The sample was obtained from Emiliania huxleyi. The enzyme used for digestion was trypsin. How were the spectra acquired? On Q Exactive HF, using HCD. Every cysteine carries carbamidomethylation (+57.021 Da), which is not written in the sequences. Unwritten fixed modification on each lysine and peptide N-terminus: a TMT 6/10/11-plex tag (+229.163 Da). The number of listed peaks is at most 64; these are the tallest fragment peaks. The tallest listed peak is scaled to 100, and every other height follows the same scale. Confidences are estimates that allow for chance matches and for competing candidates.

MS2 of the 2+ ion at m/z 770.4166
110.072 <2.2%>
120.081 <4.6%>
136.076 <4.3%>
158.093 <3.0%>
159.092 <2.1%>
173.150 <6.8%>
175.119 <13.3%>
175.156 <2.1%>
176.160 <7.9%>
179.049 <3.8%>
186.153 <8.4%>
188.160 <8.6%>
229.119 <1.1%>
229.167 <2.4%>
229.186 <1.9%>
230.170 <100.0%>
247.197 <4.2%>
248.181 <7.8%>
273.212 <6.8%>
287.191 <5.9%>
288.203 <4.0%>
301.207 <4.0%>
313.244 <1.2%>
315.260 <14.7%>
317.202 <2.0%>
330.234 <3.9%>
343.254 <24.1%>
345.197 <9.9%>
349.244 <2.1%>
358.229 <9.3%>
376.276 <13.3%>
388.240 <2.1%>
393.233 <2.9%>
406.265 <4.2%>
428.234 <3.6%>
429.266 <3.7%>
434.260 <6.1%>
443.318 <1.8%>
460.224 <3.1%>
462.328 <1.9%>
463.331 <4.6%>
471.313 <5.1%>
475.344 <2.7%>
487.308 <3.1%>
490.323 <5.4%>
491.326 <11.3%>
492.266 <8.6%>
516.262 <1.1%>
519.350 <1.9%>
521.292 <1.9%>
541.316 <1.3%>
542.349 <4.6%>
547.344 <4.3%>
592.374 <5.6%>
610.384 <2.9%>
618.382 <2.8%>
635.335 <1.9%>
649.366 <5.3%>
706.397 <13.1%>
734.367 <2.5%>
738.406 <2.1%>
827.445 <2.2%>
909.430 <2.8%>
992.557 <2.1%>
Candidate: DGNFAMAEVK
Estimated confidence: 0.90
Also possible: n/a
PTMs: only the fixed ones | Elemental formula: C62[13C]8H112N14[15N]2O20S | Matched intensity: 33% | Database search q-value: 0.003 | Observed mass: 1538.819 Da | Order not shown by the fragments: G2-N3, F4-A5, M6-E8
Fragment ions:
110.072 <2.2%> [?]
120.081 <4.6%> [imm(F)]
136.076 <4.3%> [?]
158.093 <3.0%> [?]
159.092 <2.1%> [?]
173.150 <6.8%> [?]
175.119 <13.3%> [?]
175.156 <2.1%> [?]
176.160 <7.9%> [?]
179.049 <3.8%> [?]
186.153 <8.4%> [?]
188.160 <8.6%> [?]
229.119 <1.1%> [?]
229.167 <2.4%> [?]
229.186 <1.9%> [?]
230.170 <100.0%> [whole tag]
247.197 <4.2%> [?]
248.181 <7.8%> [?]
273.212 <6.8%> [?]
287.191 <5.9%> [?]
288.203 <4.0%> [?]
301.207 <4.0%> [?]
313.244 <1.2%> [?]
315.260 <14.7%> [?]
317.202 <2.0%> [a1]
330.234 <3.9%> [?]
343.254 <24.1%> [?]
345.197 <9.9%> [b1]
349.244 <2.1%> [?]
358.229 <9.3%> [?]
376.276 <13.3%> [y1]
388.240 <2.1%> [?]
393.233 <2.9%> [?]
406.265 <4.2%> [?]
428.234 <3.6%> [?]
429.266 <3.7%> [?]
434.260 <6.1%> [?]
443.318 <1.8%> [?]
460.224 <3.1%> [?]
462.328 <1.9%> [?]
463.331 <4.6%> [?]
471.313 <5.1%> [?]
475.344 <2.7%> [y2]
487.308 <3.1%> [?]
490.323 <5.4%> [?]
491.326 <11.3%> [?]
492.266 <8.6%> [?]
516.262 <1.1%> [b3]
519.350 <1.9%> [?]
521.292 <1.9%> [?]
541.316 <1.3%> [?]
542.349 <4.6%> [?]
547.344 <4.3%> [?]
592.374 <5.6%> [?]
610.384 <2.9%> [?]
618.382 <2.8%> [?]
635.335 <1.9%> [?]
649.366 <5.3%> [?]
706.397 <13.1%> [?]
734.367 <2.5%> [b5]
738.406 <2.1%> [?]
827.445 <2.2%> [?]
909.430 <2.8%> [?]
992.557 <2.1%> [?]